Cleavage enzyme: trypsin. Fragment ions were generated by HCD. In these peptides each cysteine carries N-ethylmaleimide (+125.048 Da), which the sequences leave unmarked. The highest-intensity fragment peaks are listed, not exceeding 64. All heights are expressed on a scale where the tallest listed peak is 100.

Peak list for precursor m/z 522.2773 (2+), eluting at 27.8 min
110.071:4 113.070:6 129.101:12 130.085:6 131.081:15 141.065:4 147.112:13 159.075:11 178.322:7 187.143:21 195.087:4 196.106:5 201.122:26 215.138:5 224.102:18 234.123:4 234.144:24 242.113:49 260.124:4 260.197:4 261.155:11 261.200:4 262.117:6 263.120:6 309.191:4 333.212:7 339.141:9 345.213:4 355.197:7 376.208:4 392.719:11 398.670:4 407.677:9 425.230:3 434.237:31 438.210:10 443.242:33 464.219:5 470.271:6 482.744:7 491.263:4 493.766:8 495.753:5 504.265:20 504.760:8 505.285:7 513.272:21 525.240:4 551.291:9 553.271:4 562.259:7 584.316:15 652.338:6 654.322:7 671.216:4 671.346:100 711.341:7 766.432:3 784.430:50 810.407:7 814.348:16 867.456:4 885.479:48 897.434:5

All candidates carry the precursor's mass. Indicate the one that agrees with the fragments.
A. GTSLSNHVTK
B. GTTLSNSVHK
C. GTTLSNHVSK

Final answer: C, GTTLSNHVSK.

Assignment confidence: 0.99
Ions assigned: y1+ 147.11; y2+ 234.14; y3+ 333.21; y4+ 470.27; y5+ 584.32; y6+ 671.35; y7+ 784.43; y7++ 392.72; y8+ 885.48; y8++ 443.24; y9++ 493.77; b2+ 159.08; b3+ 260.12; b7+ 711.34; b8+ 810.41; b9+ 897.43; y1-H2O+ 129.10; y1-NH3+ 130.09; y6-NH3+ 654.32; y8-H2O+ 867.46; y8-H2O++ 434.24; b2-H2O+ 141.07; b3-H2O+ 242.11; b4-H2O+ 355.20; a2+ 131.08; p-H2O++ 513.27; TL-CO internal 187.14; LS internal 201.12; TL internal 215.14; SNH internal 339.14; SNHV internal 438.21; immonium H 110.07